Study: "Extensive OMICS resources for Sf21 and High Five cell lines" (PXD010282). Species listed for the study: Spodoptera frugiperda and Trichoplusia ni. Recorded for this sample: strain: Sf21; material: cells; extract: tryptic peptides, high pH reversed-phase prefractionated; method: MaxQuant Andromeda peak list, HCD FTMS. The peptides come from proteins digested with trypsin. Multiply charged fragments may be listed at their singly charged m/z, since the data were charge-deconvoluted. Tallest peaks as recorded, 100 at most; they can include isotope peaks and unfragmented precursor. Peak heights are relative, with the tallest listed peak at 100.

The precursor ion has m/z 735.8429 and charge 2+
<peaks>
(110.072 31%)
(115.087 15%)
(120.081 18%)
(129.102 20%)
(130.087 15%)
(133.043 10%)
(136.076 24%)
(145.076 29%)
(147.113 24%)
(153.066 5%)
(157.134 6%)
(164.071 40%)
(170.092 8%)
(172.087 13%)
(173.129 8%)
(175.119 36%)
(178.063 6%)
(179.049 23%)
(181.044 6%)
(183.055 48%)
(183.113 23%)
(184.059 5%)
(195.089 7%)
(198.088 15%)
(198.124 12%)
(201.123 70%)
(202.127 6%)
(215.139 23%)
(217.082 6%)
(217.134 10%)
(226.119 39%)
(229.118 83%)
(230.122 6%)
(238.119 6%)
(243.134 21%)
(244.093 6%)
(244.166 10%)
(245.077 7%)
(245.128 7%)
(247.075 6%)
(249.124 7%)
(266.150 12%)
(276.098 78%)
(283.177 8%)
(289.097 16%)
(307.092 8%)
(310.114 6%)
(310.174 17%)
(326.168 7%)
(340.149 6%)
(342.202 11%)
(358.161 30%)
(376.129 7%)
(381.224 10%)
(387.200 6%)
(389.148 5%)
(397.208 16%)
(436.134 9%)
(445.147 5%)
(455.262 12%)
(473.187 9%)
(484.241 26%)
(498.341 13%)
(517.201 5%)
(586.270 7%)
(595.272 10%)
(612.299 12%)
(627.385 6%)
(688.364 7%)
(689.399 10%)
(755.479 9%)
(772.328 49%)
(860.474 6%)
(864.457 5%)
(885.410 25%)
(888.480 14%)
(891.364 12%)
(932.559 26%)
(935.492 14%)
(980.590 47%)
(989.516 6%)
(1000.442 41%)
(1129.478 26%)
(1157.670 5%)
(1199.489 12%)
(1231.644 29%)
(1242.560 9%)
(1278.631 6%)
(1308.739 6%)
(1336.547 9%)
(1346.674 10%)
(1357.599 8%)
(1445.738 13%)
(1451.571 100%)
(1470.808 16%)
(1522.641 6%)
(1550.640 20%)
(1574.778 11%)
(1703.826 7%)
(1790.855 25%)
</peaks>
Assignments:
147.113: y1 +K
310.174: y2 +Y
397.208: y3 +S
484.241: y4 +S
612.299: y5 +Q
772.328: y6 +C[Carbamidomethyl]
885.410: y7 +I
1000.442: y8 +D
1129.478: y9 +E
1242.560: y10 +L
1357.599: y11 +D
229.118: b2 +LD
342.202: b3 +L
586.270: b5 +ED
129.102: y1-H2O
130.087: y1-NH3
595.272: y5-NH3
201.123: a2
340.149: DLE-H2O internal
358.161: DLE internal
376.129: C[Carbamidomethyl]QS internal
389.148: DIC[Carbamidomethyl] internal
473.187: DLED internal
133.043: imm(C(cam))
136.076: imm(Y)
202.127: a2 13C
230.122: b2 13C
Proposed peptides:
1. LDLEDIC[Carbamidomethyl]QSSYK | 0.99
Mods: carbamidomethylation on C7
Molecular formula: C62H99N15O24S
Error: +0.3 ppm
Share of listed intensity explained: 34%
Bonds covered: 11 of 11
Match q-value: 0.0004
Precursor neutral mass: 1469.671 Da